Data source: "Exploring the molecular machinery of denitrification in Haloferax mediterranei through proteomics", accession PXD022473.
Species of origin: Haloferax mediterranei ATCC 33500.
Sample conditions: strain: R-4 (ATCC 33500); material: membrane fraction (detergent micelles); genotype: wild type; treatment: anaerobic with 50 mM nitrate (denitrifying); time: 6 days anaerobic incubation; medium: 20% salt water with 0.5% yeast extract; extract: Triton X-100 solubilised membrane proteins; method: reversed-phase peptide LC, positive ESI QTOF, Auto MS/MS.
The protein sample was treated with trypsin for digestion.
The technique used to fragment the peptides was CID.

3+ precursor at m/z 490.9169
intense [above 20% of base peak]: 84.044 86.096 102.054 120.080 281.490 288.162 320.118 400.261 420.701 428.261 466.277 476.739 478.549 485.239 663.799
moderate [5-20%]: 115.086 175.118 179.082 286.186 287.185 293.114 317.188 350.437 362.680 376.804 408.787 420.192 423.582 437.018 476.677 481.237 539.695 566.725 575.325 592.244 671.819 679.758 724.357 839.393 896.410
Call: RSALFGDEEYRK [0.90]
Modified residues: none
Precursor error: +1.8 ppm
Intensity explained: 53%
Bond coverage: 5 of 11
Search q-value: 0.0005
From protein: A-type ATP synthase subunit C (atpC, I3R1C9)
Location: 20-31
Stretches of unproven order: R1-L4, Y10-K12
Peak assignments: imm E-H2O at 84.04, imm L/I at 86.10, imm E at 102.05, imm F at 120.08, y2-NH3 at 286.19, a3 at 287.19, b5(2+) at 288.16, y5(2+) at 362.68, a4 at 400.26, y6(2+) at 420.19, b4 at 428.26, y3 at 466.28, precursor-NH3(3+) at 485.24, b5 at 575.33, y5 at 724.36, y6 at 839.39, y7 at 896.41